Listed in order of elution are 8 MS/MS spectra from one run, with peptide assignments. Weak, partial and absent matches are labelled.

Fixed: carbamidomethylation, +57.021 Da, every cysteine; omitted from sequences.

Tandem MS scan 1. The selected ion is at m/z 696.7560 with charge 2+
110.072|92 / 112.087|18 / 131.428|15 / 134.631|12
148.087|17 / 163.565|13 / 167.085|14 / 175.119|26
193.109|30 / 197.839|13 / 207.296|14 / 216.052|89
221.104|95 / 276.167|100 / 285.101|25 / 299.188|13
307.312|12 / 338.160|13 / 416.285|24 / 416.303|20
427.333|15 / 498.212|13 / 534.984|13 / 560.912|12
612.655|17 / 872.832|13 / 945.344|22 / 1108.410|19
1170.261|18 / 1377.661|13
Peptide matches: {"M[+15.9949]HYSSHY[+79.9663]DTR": "moderate, 80%"}
Fragment assignments:
175.119 y1
276.167 y2
945.344 y7
1108.410 y8
285.101 b2
221.104 b2-CH4SO
110.072 H immonium
112.087 R-NH3 immonium

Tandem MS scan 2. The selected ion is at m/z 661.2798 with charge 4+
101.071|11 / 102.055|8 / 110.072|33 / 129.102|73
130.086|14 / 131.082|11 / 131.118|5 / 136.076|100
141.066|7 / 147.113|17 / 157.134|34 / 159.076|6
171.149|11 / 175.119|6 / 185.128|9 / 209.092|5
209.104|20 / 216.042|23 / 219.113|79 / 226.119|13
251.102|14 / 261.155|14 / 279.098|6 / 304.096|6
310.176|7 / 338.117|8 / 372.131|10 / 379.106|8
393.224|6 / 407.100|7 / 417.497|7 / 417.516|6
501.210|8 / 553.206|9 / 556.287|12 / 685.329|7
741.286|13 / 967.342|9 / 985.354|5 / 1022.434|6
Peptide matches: {"AIAHYEQSADY[+79.9663]YKGEESNSSANK": "weak, 40%", "AIAHYEQSADYY[+79.9663]KGEESNSSANK": "very weak, 30%", "AIAHYEQS[+79.9663]ADYYKGEESNSSANK": "very weak, 15%"}
Fragment assignments, taking the likeliest candidate:
147.113 y1
261.155 y2
131.082 y2 2+
1022.434 y10
185.128 b2
393.224 b4
556.287 b5
685.329 b6
129.102 y1-H2O
130.086 y1-NH3
157.134 a2
141.066 internal-SA-H2O
159.076 internal-SA
209.104 internal-AH
379.106 internal-Y[+79.9663]Y-CO
407.100 internal-Y[+79.9663]Y
501.210 internal-AHYE
101.071 Q immonium
102.055 E immonium
110.072 H immonium
136.076 Y immonium
216.042 Y(ph) immonium

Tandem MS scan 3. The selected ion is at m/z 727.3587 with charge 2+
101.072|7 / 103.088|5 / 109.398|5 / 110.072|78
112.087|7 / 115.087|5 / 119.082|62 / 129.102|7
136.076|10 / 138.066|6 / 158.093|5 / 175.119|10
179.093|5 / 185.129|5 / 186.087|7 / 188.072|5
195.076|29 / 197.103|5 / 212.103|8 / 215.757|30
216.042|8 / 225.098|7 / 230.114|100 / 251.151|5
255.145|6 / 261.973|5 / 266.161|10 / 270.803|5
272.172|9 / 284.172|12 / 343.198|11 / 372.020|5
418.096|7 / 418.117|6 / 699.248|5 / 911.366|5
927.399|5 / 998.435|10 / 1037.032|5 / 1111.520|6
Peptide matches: {"TQILAASY[+79.9663]ELHK": "strong, 85%"}
Modifications: phosphorylation on Y8
Chemical formula: C62H101N16O22P
Mass error: +1.0 ppm
Intensity explained: 53%
Organism: Mus musculus
Fragment assignments:
284.172 y2
927.399 y7
998.435 y8
1111.520 y9
230.114 b2
343.198 b3
129.102 y1-H2O
266.161 y2-H2O
212.103 b2-H2O
185.129 internal-LA
251.151 internal-LH
101.072 Q immonium
110.072 H immonium
136.076 Y immonium
216.042 Y(ph) immonium

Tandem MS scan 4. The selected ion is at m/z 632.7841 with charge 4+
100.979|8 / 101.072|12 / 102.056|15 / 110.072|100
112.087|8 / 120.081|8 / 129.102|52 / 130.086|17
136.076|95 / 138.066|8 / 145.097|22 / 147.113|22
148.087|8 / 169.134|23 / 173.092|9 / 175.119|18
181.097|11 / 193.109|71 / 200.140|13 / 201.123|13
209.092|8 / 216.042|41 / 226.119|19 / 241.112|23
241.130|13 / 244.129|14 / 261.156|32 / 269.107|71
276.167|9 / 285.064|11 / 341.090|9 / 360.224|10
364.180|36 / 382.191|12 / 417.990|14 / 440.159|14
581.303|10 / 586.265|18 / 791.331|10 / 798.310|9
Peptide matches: {"HMLGEDDYTRPPEPVY[+79.9663]STVNK": "moderate, 80%"}
Fragment assignments:
147.113 y1
261.156 y2
360.224 y3
791.331 y6
269.107 b2
382.191 b3
798.310 b7
129.102 y1-H2O
130.086 y1-NH3
244.129 y2-NH3
364.180 b3-H2O
241.112 a2
201.123 internal-TV
440.159 internal-PVY[+79.9663]
102.056 E immonium
110.072 H immonium
112.087 R-NH3 immonium
136.076 Y immonium
216.042 Y(ph) immonium

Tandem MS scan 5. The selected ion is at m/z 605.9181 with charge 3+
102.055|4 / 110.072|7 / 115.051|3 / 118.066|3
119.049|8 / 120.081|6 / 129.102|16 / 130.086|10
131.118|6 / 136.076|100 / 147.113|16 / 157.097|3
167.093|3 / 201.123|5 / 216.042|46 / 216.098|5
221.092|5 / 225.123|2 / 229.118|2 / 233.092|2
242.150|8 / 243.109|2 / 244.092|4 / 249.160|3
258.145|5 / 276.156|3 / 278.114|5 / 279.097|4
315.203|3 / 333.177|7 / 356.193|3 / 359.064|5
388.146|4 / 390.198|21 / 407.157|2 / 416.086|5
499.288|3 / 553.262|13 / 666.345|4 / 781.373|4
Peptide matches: {"IQNTGDY[+79.9663]YDLYGGEK": "weak, 60%", "IQNTGDYY[+79.9663]DLYGGEK": "very weak, 30%", "IQNT[+79.9663]GDYYDLYGGEK": "very weak, 5%"}
Organism: Mus musculus
Fragment assignments, taking the likeliest candidate:
147.113 y1
276.156 y2
333.177 y3
167.093 y3 2+
390.198 y4
553.262 y5
666.345 y6
781.373 y7
242.150 b2
356.193 b3
129.102 y1-H2O
130.086 y1-NH3
258.145 y2-H2O
225.123 b2-NH3
115.051 internal-GG
201.123 internal-DL-CO
216.098 internal-NT
221.092 internal-YG
229.118 internal-DL
243.109 internal-QN
244.092 internal-GGE
278.114 internal-YGG
279.097 internal-YD
359.064 internal-DY[+79.9663]
388.146 internal-NTGD
407.157 internal-YGGE
416.086 internal-GDY[+79.9663]
102.055 E immonium
136.076 Y immonium
216.042 Y(ph) immonium

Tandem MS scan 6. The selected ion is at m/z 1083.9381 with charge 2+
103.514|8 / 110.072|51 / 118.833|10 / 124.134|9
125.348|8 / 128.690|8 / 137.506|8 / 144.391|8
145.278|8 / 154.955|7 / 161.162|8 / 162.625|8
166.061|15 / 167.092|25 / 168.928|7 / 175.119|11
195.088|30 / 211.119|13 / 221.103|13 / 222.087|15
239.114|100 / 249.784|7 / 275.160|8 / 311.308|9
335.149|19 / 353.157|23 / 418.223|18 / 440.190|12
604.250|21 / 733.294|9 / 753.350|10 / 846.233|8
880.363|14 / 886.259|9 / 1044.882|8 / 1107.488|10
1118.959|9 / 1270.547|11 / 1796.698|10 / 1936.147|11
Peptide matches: {"THNSALEY[+79.9663]NIFEGM[+15.9949]ECR": "strong, 90%"}
Modifications: phosphorylation on Y8 and oxidation on M14
Chemical formula: C87H132N25O34PS2
Mass error: +3.2 ppm
Intensity explained: 53%
Organism: Mus musculus
Fragment assignments:
175.119 y1
335.149 y2
239.114 b2
353.157 b3
440.190 b4
753.350 b7
604.250 y5-CH4SO
733.294 y6-CH4SO
880.363 y7-CH4SO
1107.488 y9-CH4SO
1796.698 y14-H2O
221.103 b2-H2O
211.119 a2
110.072 H immonium

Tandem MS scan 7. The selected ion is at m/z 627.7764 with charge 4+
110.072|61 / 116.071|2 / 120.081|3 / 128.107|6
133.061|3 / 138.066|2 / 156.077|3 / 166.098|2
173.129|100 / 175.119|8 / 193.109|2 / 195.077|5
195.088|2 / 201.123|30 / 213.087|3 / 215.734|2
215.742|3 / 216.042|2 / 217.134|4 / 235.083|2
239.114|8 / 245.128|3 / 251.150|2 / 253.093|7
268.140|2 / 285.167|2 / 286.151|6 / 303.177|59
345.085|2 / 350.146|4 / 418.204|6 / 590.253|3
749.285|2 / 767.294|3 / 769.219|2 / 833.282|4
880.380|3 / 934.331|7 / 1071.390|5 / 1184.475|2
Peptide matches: {"SLLPDHTSDNPFLHTY[+79.9663]GDDQR": "strong, 90%"}
Modifications: phosphorylation on Y16
Chemical formula: C105H155N30O40P
Mass error: +0.4 ppm
Intensity explained: 87%
Organism: Mus musculus
Fragment assignments:
175.119 y1
303.177 y2
418.204 y3
590.253 y5
833.282 y6
934.331 y7
1071.390 y8
1184.475 y9
201.123 b2
285.167 y2-H2O
286.151 y2-NH3
173.129 a2
213.087 internal-PD
217.134 internal-PF-CO
239.114 internal-HT
245.128 internal-PF
251.150 internal-LH
253.093 internal-DH
345.085 internal-TY[+79.9663]
350.146 internal-PDH
110.072 H immonium
120.081 F immonium
216.042 Y(ph) immonium

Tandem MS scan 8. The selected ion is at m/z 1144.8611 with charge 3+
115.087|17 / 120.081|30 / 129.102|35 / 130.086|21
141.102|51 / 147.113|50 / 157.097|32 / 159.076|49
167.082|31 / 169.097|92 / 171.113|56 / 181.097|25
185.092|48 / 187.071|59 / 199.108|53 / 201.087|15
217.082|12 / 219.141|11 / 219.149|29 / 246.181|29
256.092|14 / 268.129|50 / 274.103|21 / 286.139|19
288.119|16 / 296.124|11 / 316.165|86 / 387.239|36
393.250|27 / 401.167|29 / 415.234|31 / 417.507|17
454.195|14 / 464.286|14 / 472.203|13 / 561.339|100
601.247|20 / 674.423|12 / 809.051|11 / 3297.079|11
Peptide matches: {"DASPTPSTDAEYPANGSGADRIY[+79.9663]DLNIPAFVK": "weak, 40%", "DASPTPSTDAEY[+79.9663]PANGSGADRIYDLNIPAFVK": "very weak, 30%", "DASPTPSTDAEYPANGS[+79.9663]GADRIYDLNIPAFVK": "very weak, 10%"}
Fragment assignments, taking the likeliest candidate:
147.113 y1
246.181 y2
393.250 y3
464.286 y4
561.339 y5
674.423 y6
187.071 b2
274.103 b3
472.203 b5
129.102 y1-H2O
130.086 y1-NH3
256.092 b3-H2O
454.195 b5-H2O
159.076 a2
268.129 internal-SPT-H2O
286.139 internal-SPT
288.119 internal-TDA
316.165 internal-PAF
401.167 internal-PSTD
415.234 internal-PAFV
601.247 internal-PSTDAE
120.081 F immonium

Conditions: Organism: Mus musculus. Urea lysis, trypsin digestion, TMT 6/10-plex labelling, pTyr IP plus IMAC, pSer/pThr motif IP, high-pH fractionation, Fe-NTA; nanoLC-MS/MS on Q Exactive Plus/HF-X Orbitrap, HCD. Sample details: method: TMT labelled, phosphopeptide enrichment, LC-MS/MS; extract: phosphotyrosine enrichment. Proteolysis was carried out with trypsin. Tandem mass spectra were obtained by HCD.